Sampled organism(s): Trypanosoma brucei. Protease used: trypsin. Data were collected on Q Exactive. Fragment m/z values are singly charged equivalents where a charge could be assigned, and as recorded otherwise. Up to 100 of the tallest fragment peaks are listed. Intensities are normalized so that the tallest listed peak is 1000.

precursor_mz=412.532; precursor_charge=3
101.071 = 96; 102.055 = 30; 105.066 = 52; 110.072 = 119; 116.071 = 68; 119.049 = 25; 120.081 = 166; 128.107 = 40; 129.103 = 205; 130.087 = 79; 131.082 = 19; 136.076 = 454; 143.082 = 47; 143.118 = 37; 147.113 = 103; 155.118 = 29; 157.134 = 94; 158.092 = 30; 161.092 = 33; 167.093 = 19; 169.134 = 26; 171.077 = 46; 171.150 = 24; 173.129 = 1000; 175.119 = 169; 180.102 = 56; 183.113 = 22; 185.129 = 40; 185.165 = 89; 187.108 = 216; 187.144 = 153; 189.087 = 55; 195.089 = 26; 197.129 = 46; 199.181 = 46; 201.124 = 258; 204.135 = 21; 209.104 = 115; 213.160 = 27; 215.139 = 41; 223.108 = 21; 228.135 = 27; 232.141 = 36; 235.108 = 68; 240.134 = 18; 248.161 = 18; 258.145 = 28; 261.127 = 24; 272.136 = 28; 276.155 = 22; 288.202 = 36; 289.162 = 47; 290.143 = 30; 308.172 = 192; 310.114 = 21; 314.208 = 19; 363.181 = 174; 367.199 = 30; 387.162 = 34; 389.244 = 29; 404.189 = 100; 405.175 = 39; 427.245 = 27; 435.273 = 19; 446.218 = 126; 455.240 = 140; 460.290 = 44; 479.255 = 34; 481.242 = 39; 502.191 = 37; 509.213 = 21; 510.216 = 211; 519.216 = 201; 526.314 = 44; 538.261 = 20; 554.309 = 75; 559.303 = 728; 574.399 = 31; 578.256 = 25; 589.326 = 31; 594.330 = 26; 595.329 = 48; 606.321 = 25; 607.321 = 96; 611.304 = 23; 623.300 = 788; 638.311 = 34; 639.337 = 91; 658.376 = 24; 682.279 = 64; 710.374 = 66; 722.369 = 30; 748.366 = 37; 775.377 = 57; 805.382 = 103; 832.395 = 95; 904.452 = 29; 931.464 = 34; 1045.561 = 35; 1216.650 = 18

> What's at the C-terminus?
N (asparagine).

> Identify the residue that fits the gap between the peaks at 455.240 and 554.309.
That is a gap of 99.069, so it matches valine (V) (residue mass 99.068).

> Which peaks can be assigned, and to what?
289.162 (y2 +RN), 404.189 (y3 +D), 519.216 (y4 +D), 682.279 (y5 +Y), 209.104 (b2 +AH), 308.172 (b3 +V), 455.240 (b4 +F), 554.309 (b5 +V), 832.395 (b7 +YD), 272.136 (y2-17), 387.162 (y3-17), 502.191 (y4-17), 427.245 (a4), 526.314 (a5), 110.072 (immonium H), 120.081 (immonium F), 136.076 (immonium Y)

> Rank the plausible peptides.
AHVFVYDDRN - near certain, 99%

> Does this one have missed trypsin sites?
1; cleavage was missed after R9.

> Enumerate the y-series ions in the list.
y2, y3, y4 and y5.

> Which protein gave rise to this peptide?
Enkurin domain-containing protein (Tb11.02.2490, Q385T0), residues 265 to 274.